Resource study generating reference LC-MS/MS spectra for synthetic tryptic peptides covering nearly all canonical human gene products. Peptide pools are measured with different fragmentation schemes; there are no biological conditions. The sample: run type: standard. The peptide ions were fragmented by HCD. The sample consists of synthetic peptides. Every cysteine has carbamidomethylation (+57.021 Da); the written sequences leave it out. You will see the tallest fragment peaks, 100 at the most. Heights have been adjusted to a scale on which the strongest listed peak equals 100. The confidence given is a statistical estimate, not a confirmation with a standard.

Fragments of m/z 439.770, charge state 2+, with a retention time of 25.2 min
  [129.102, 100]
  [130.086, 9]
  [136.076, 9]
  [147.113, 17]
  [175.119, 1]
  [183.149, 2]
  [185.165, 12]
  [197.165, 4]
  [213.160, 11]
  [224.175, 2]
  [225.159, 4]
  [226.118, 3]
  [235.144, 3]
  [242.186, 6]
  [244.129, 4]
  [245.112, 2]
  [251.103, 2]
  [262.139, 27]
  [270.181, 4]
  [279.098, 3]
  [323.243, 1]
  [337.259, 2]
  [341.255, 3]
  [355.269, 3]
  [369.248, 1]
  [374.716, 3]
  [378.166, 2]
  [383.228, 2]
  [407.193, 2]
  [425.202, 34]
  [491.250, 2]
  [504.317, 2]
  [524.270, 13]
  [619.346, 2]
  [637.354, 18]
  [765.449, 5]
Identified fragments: 147.113 y1 | 262.139 y2 | 425.202 y3 | 524.270 y4 | 637.354 y5 | 765.449 y6 | 383.228 y6++ | 242.186 b2 | 355.269 b3 | 129.102 y1-H2O | 130.086 y1-NH3 | 244.129 y2-H2O | 245.112 y2-NH3 | 407.193 y3-H2O | 619.346 y5-H2O | 374.716 y6-NH3++ | 224.175 b2-H2O | 225.159 b2-NH3 | 337.259 b3-H2O | 185.165 internal-LV-CO | 213.160 internal-LV | 251.103 internal-YD-CO | 279.098 internal-YD | 341.255 internal-KLV | 378.166 internal-VYD | 491.250 internal-LVYD | 504.317 internal-KLVY | 136.076 immonium Y
What it could be:
  LKLVYDK	high, 99%
Modifications: none
Calculated monoisotopic mass: 877.5273 Da
Intensity explained: 94%
Backbone bonds with an ion: 6 of 6
Precursor neutral mass: 877.525 Da
Order not shown by the fragments: none